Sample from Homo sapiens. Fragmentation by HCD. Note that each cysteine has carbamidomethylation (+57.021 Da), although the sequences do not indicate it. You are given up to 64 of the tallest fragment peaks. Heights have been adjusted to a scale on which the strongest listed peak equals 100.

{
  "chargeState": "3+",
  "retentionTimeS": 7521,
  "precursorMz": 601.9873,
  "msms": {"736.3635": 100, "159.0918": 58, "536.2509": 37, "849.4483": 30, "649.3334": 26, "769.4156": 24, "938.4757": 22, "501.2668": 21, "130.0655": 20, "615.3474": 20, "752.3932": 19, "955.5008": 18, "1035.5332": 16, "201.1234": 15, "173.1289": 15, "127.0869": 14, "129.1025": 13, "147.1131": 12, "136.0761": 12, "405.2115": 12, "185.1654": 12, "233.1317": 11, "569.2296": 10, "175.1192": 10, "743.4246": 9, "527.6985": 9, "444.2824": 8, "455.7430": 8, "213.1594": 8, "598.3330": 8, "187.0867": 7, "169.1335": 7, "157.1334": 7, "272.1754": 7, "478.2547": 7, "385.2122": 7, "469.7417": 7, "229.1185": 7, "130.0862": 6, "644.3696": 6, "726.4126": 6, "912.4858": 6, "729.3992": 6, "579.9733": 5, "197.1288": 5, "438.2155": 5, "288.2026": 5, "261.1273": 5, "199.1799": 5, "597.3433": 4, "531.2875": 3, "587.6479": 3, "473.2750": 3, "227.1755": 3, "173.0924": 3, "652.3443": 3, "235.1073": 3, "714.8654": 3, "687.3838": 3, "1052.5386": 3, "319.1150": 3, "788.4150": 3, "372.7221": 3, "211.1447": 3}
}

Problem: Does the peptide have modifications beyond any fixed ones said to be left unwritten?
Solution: Yes. To be listed: carbamylation on K7.

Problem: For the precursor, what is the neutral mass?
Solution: The calculation (m/z − 1.00728) × 3 returns 1802.940 Da.

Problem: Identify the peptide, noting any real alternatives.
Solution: KGTDVPK[+43.0058]WISIMTER
Probability correct: 0.90
Other candidates: [+43.0058]-KGTDVPKWISIMTER (0.10)

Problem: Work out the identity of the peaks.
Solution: 175.1192 [y1], 405.2115 [y3], 536.2509 [y4], 649.3334 [y5], 736.3635 [y6], 849.4483 [y7], 1035.5332 [y8], 652.3443 [y10²⁺], 501.2668 [b5], 769.4156 [b7], 385.2122 [b7²⁺], 955.5008 [b8], 478.2547 [b8²⁺], 752.3932 [b7-NH3], 938.4757 [b8-NH3], 469.7417 [b8-NH3²⁺], 473.2750 [a5], 169.1335 [int. VP-CO], 173.1289 [int. IS-CO], 197.1288 [int. VP], 201.1234 [int. IS], 159.0918 [imm W]

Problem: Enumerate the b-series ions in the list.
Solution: b5, b7 and b8.

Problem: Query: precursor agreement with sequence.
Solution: The calculated m/z comes out at 601.9856, for an error of +2.9 ppm.

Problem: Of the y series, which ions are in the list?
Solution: y1, y3, y4, y5, y6, y7, y8 and y10.

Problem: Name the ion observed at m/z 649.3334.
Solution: That peak, m/z 649.3334, is y5: the last 5 residues (IMTER), charge 1+.